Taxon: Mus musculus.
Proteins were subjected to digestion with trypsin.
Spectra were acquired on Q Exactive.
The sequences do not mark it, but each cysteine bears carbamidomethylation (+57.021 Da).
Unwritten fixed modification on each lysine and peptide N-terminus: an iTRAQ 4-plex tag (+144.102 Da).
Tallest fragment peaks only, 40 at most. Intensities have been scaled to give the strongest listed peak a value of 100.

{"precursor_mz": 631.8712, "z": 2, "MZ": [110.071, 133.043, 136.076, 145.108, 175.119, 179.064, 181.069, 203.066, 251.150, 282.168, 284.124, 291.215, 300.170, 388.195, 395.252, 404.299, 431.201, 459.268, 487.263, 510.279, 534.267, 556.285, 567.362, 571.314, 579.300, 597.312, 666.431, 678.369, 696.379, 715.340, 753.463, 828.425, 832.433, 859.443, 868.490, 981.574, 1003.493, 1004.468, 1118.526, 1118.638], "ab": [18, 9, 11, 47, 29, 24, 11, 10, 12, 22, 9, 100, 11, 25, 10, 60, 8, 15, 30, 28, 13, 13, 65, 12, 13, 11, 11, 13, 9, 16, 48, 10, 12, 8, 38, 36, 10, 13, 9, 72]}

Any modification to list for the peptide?
Yes. Present: deamidation on N3.

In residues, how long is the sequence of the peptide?
A total of 8 residues.

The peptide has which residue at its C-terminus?
Residue: lysine (K).

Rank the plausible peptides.
HLN(deam)SVYLK
Estimated confidence: firm

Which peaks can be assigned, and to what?
291.215 = y1, 567.362 = y3, 404.299 = y2, 753.463 = y5, 145.108 = intact tag, 868.490 = y6, 981.574 = y7, 510.279 = b3, 282.168 = b1, 110.071 = immonium H, 678.369 = b5-H2O, 579.300 = b4-H2O, 597.312 = b4, 136.076 = immonium Y, 666.431 = y4, 203.066 = internal N(deam)S, 395.252 = b2, 696.379 = b5, 859.443 = b6

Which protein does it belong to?
CUB and zona pellucida-like domain-containing protein 1 (Cuzd1, P70412), residues 490 to 497.

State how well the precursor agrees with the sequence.
With a calculated m/z of 631.8710, the error comes to +0.3 ppm.

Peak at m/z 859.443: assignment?
For m/z 859.443, the assignment is b6: the first 6 residues (HLNSVY), charge 1+.